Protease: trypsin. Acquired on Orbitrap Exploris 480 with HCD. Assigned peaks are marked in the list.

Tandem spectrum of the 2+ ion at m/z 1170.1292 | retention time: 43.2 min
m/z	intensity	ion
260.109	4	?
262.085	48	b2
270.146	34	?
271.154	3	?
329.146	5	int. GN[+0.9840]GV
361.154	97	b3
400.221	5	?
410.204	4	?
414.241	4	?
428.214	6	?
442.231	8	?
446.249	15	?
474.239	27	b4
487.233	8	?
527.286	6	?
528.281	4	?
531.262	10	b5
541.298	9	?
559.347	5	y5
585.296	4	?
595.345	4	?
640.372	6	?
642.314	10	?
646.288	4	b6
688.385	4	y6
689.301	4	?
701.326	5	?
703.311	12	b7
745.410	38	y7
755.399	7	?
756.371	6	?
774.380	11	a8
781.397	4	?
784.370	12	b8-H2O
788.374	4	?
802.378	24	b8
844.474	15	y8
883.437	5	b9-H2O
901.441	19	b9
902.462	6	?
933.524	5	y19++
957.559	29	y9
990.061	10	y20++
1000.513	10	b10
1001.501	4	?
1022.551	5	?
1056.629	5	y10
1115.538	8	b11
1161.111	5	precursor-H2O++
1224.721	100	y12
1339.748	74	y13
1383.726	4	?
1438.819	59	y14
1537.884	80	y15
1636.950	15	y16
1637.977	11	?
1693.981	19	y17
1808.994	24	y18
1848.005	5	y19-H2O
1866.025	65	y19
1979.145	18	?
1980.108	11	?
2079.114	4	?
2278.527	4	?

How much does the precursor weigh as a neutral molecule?
Neutral mass: 2338.244 Da; formula: (m/z − 1.00728) × 2.

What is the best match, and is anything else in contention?
TC[+57.0215]VIGN[+0.9840]GVVVDPAVLVGEIDALK [confident]

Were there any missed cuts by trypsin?
None.